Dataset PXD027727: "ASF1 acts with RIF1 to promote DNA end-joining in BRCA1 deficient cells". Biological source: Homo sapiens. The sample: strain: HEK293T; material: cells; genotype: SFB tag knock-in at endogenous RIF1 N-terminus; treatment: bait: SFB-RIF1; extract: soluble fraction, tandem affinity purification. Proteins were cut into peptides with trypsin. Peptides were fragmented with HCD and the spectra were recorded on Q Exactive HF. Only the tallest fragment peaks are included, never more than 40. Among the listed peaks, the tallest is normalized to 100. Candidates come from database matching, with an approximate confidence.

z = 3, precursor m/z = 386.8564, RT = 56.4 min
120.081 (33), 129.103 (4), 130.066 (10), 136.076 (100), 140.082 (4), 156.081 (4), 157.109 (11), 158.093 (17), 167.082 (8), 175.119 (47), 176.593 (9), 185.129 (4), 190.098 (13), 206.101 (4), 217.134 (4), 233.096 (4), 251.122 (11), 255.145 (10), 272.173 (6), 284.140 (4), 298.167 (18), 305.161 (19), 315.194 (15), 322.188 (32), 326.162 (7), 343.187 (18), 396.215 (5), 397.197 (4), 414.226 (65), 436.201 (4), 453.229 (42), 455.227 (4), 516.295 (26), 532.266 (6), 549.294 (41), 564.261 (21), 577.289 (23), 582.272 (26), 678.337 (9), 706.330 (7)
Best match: RWAYEMFR - 99%
PTMs: none | Error: +2.9 ppm | Intensity explained: 78% | Bond coverage: 6 of 7 | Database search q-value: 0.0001 | Protein: Acetyl-CoA carboxylase 2 (ACACB, O00763) | Location: 281-288 | Protein's organism: Homo sapiens
Explained peaks:
* 120.081 = F immonium
* 136.076 = Y immonium
* 157.109 = y1-H2O
* 158.093 = y1-NH3
* 175.119 = y1
* 305.161 = y2-NH3
* 315.194 = a2
* 322.188 = y2
* 326.162 = b2-NH3
* 343.187 = b2
* 396.215 = b3-H2O
* 397.197 = b3-NH3
* 414.226 = b3
* 436.201 = y3-NH3
* 453.229 = y3
* 549.294 = a4
* 564.261 = y4-H2O
* 577.289 = b4
* 582.272 = y4
* 678.337 = a5
* 706.330 = b5